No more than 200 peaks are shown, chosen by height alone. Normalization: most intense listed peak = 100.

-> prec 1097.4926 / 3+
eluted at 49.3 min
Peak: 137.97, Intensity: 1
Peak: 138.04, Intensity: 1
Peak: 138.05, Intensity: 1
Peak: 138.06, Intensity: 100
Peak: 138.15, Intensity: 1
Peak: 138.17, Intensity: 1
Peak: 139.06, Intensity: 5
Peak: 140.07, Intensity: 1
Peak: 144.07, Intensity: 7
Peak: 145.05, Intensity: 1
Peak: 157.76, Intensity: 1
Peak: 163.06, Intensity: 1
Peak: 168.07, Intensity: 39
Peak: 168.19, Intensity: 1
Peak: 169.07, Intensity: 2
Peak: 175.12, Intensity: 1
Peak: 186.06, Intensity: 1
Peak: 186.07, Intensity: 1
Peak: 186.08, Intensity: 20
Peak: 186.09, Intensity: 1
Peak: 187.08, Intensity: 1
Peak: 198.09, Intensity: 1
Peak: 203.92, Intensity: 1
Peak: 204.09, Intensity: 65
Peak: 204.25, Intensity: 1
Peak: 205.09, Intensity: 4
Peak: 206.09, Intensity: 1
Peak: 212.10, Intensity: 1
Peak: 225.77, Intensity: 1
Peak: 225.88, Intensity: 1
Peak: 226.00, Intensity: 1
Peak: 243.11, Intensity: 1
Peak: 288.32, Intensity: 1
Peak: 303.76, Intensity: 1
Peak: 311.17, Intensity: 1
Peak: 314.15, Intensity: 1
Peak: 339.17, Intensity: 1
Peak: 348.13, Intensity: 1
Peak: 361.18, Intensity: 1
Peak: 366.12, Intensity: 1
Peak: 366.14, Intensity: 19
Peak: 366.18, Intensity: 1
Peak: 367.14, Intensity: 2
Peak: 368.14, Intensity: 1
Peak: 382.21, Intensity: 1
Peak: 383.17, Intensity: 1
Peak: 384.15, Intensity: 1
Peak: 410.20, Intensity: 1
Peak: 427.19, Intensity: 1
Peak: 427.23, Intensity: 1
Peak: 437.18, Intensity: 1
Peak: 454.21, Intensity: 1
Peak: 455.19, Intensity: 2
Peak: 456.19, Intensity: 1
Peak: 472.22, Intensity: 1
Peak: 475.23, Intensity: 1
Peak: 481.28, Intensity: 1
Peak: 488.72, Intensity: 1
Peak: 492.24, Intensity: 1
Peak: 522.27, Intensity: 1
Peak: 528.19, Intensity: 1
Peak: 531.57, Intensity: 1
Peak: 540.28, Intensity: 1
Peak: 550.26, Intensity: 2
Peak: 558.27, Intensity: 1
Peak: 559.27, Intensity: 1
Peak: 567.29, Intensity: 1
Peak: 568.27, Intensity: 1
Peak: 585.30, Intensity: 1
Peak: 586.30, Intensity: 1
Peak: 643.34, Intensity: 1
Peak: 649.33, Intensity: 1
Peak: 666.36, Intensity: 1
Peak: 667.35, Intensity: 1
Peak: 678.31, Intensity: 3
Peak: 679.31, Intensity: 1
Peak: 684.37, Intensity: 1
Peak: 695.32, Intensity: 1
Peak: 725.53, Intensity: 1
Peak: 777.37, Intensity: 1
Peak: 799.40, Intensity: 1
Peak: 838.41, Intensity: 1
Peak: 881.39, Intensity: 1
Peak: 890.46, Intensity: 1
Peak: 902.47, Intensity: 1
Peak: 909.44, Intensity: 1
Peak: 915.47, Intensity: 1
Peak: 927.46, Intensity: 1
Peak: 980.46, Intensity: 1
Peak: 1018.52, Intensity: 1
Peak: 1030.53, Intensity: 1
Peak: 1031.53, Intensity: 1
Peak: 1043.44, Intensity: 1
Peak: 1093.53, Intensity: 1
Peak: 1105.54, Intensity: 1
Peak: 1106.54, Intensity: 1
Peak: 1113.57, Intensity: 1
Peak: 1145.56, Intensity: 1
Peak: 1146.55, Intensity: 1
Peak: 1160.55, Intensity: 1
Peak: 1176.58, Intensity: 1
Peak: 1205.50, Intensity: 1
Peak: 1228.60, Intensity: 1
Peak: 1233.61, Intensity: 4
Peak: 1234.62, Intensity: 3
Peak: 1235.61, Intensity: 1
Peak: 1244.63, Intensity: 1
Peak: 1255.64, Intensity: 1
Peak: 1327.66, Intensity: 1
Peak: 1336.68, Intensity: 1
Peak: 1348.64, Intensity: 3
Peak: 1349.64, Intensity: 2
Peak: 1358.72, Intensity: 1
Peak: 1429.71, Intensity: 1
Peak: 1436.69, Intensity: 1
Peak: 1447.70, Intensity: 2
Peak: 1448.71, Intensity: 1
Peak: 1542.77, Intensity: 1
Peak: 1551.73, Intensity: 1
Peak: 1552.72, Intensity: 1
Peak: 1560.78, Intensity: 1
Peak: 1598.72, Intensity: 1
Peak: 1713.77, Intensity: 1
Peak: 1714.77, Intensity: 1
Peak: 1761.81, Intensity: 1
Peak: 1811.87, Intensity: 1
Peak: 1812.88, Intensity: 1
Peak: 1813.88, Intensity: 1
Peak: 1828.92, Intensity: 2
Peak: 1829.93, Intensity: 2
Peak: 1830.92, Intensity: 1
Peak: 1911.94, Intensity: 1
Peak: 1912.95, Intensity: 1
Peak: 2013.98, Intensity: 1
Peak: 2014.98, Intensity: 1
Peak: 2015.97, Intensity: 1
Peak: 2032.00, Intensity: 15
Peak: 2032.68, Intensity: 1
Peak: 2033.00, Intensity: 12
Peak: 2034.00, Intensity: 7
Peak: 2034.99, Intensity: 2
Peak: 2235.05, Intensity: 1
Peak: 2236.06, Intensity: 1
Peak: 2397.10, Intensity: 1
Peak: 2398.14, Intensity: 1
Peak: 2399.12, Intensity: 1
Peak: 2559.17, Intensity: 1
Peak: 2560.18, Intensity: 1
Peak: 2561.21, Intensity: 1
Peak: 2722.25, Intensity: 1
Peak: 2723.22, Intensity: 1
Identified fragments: none
Putative peptide: no reliable match
Neutral mass: 3289.456 Da

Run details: Organism(s): Equus caballus. Conditions of this sample: material: dental pulp of cheek tooth; extract: guanidine hydrochloride extract. The protease used was trypsin. Mass spectrometer used: Q Exactive HF.